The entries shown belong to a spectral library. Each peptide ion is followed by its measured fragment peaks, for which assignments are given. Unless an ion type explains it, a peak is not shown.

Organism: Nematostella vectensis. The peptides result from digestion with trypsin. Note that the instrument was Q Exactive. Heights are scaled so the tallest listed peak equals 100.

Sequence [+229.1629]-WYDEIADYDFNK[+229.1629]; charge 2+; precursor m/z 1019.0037
* (1621.752 5) (y11+)
* (1547.678 1) (b10+)
* (1400.614 9) (b9+)
* (1343.663 6) (y9+)
* (1325.647 2) (y9-H2O+)
* (1285.591 2) (b8+)
* (1214.620 4) (y8+)
* (1122.526 15) (b7+)
* (1101.536 10) (y7+)
* (1030.500 5) (y6+)
* (1007.499 5) (b6+)
* (936.464 11) (b5+)
* (915.474 14) (y5+)
* (908.467 4) (a5+)
* (823.379 24) (b4+)
* (795.383 4) (a4+)
* (752.410 7) (y4+)
* (694.337 33) (b3+)
* (637.384 24) (y3+)
* (551.316 3) (a2+)
* (490.317 10) (y2+)
* (473.291 2) (y2-NH3+)
* (416.248 19) (b1+)
* (408.139 1) (internal-YDE)
* (388.253 9) (a1+)
* (376.274 25) (y1+)
* (279.096 2) (internal-YD)
* (230.169 100) (whole tag)
* (159.091 2) (W immonium)
* (136.075 5) (Y immonium)
* (120.080 5) (F immonium)
* (102.055 2) (E immonium)
ID confidence: 99%

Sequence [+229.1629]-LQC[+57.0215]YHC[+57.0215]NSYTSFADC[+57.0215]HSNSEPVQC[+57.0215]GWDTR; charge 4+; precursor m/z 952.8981
* (2691.086 3) (b20+)
* (2673.065 3) (b20-H2O+)
* (2562.034 3) (b19+)
* (2544.029 3) (b19-H2O+)
* (2360.965 3) (b17+)
* (2342.942 3) (b17-H2O+)
* (2136.868 4) (b15+)
* (2108.882 3) (a15+)
* (1976.841 15) (b14+)
* (1958.823 2) (b14-H2O+)
* (1832.737 4) (y15+)
* (1815.718 3) (y15-NH3+)
* (1790.778 4) (b12+)
* (1772.765 6) (b12-H2O+)
* (1762.787 3) (a12+)
* (1672.710 6) (y14+)
* (1643.709 5) (b11+)
* (1625.695 10) (b11-H2O+)
* (1556.676 6) (b10+)
* (1538.667 13) (b10-H2O+)
* (1535.649 15) (y13+)
* (1448.616 10) (y12+)
* (1437.618 13) (b9-H2O+)
* (1431.579 3) (y12-NH3+)
* (1334.577 11) (y11+)
* (1292.566 21) (b8+)
* (1274.557 18) (b8-H2O+)
* (1264.572 6) (a8+)
* (1247.543 7) (y10+)
* (1205.537 19) (b7+)
* (1177.540 4) (a7+)
* (1118.502 59) (y9+)
* (1101.476 3) (y9-NH3+)
* (1091.494 17) (b6+)
* (1063.498 17) (a6+)
* (1021.454 4) (y8+)
* (931.466 36) (b5+)
* (922.381 12) (y7+)
* (905.354 5) (y7-NH3+)
* (903.468 30) (a5+)
* (794.407 31) (b4+)
* (794.326 11) (y6+)
* (777.297 2) (y6-NH3+)
* (766.408 10) (a4+)
* (634.292 9) (y5+)
* (631.341 19) (b3+)
* (603.344 3) (a3+)
* (499.170 3) (internal-HC[+57.0215]NS)
* (471.311 10) (b2+)
* (391.192 6) (y3+)
* (385.127 3) (internal-C[+57.0215]HS)
* (362.111 3) (internal-C[+57.0215]NS)
* (343.253 7) (b1+)
* (325.186 3) (internal-PVQ)
* (315.258 2) (a1+)
* (298.096 11) (internal-HC[+57.0215])
* (276.166 77) (y2+)
* (275.080 4) (internal-C[+57.0215]N)
* (270.101 3) (internal-HC[+57.0215]-CO)
* (259.139 3) (y2-NH3+)
* (230.169 12) (whole tag)
* (225.097 3) (internal-HS)
* (202.082 3) (internal-NS)
* (197.128 3) (internal-PV)
* (175.118 10) (y1+)
* (169.133 5) (internal-PV-CO)
* (159.091 4) (W immonium)
* (136.075 17) (Y immonium)
* (133.043 17) (C(cam) immonium)
* (120.081 7) (F immonium)
* (111.073 4) (H immonium isotope)
* (110.071 100) (H immonium)
ID confidence: 99%

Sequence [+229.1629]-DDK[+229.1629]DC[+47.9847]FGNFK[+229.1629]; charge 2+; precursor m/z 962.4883
* (1579.773 2) (y9+)
* (1548.694 3) (b9+)
* (1520.699 3) (a9+)
* (1464.750 4) (y8+)
* (1401.628 6) (b8+)
* (1287.587 3) (b7+)
* (1230.565 6) (b6+)
* (1202.570 6) (a6+)
* (1083.498 5) (b5+)
* (992.466 9) (y6+)
* (932.504 100) (b4+)
* (914.493 5) (b4-H2O+)
* (841.472 87) (y5+)
* (824.446 6) (y5-NH3+)
* (817.479 13) (b3+)
* (789.484 4) (a3+)
* (694.405 92) (y4+)
* (677.379 6) (y4-NH3+)
* (676.392 2) (y4-H2O+)
* (637.384 19) (y3+)
* (620.358 3) (y3-NH3+)
* (588.316 6) (internal-DK[+229.1629]D)
* (542.253 2) (b5++)
* (523.342 42) (y2+)
* (505.332 2) (y2-H2O+)
* (473.290 9) (internal-DK[+229.1629])
* (460.222 32) (b2+)
* (376.274 68) (y1+)
* (359.247 2) (y1-NH3+)
* (345.195 24) (b1+)
* (230.169 75) (whole tag)
ID confidence: 90%

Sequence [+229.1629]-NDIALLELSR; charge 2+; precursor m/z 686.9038
* (1111.651 11) (b8+)
* (1029.594 21) (y9+)
* (998.568 58) (b7+)
* (914.561 77) (y8+)
* (896.547 5) (y8-H2O+)
* (869.526 38) (b6+)
* (841.529 10) (a6+)
* (801.479 23) (y7+)
* (756.441 86) (b5+)
* (730.442 13) (y6+)
* (728.448 10) (a5+)
* (643.358 67) (b4+)
* (617.359 10) (y5+)
* (615.366 4) (a4+)
* (572.321 27) (b3+)
* (504.276 9) (y4+)
* (459.238 100) (b2+)
* (375.233 48) (y3+)
* (358.207 15) (y3-NH3+)
* (356.215 6) (internal-LLE)
* (344.211 19) (b1+)
* (316.217 11) (a1+)
* (300.154 5) (internal-DIA)
* (262.150 11) (y2+)
* (245.123 33) (y2-NH3+)
* (243.133 13) (internal-LE)
* (230.169 70) (whole tag)
* (229.117 4) (internal-DI)
* (215.138 6) (internal-LE-CO)
* (201.122 10) (internal-LS)
* (175.118 83) (y1+)
* (158.092 16) (y1-NH3+)
* (112.087 8) (R-NH3 immonium)
* (102.055 15) (E immonium)
ID confidence: 99%

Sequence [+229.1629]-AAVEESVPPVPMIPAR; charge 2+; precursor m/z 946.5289
* (1591.843 10) (y15+)
* (1520.803 10) (y14+)
* (1421.741 14) (y13+)
* (1292.698 11) (y12+)
* (1163.656 12) (y11+)
* (1076.623 5) (y10+)
* (977.555 66) (y9+)
* (960.531 8) (y9-NH3+)
* (937.522 3) (precursor-H2O++)
* (915.494 27) (b7+)
* (897.482 19) (b7-H2O+)
* (887.501 7) (a7+)
* (880.504 6) (y8+)
* (816.425 39) (b6+)
* (798.416 11) (b6-H2O+)
* (788.432 4) (a6+)
* (729.395 15) (b5+)
* (701.400 4) (a5+)
* (684.381 13) (y6+)
* (667.360 3) (y6-NH3+)
* (635.355 8) (internal-PPVPMI)
* (600.352 17) (b4+)
* (572.358 5) (a4+)
* (522.274 5) (internal-PPVPM)
* (489.282 3) (y9++)
* (471.311 17) (b3+)
* (456.291 3) (y4+)
* (443.316 7) (a3+)
* (372.243 21) (b2+)
* (343.207 12) (y3+)
* (342.184 4) (internal-PMI)
* (326.181 11) (y3-NH3+)
* (301.206 21) (b1+)
* (294.180 9) (internal-VPP)
* (273.211 12) (a1+)
* (230.169 100) (whole tag)
* (175.118 24) (y1+)
* (158.092 5) (y1-NH3+)
* (112.087 3) (R-NH3 immonium)
* (102.055 4) (E immonium)
ID confidence: 95%